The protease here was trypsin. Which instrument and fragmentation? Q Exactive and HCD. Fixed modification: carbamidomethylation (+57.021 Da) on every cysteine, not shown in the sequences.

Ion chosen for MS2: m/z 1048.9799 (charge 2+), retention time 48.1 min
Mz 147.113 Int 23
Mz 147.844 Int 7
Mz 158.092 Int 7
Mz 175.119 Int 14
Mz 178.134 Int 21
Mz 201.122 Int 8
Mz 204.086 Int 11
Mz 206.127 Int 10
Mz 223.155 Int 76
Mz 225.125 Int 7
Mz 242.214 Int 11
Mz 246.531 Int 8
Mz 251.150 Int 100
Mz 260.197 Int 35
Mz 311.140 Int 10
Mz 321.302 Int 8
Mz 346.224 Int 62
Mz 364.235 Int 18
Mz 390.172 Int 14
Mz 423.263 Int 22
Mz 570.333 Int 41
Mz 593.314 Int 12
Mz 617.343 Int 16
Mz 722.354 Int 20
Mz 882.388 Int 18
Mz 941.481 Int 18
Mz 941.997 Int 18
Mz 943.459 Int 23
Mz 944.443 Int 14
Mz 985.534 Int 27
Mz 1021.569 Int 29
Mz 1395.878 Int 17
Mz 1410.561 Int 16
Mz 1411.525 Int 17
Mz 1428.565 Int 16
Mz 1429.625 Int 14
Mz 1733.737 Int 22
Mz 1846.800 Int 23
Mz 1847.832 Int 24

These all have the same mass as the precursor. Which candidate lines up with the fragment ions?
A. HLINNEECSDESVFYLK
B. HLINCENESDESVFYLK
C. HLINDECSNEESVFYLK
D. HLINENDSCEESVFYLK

C.

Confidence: very strong, 99%
Fragment matches: 147.11: y1 | 223.16: a2 | 251.15: b2 | 260.20: y2 | 311.14: internal-FY | 346.22: b3-H2O | 364.24: b3 | 423.26: y3 | 570.33: y4 | 593.31: b5 | 722.35: b6 | 882.39: b7 | 1410.56: b12-H2O | 1411.53: b12-NH3 | 1428.57: b12 | 1733.74: y14 | 1846.80: y15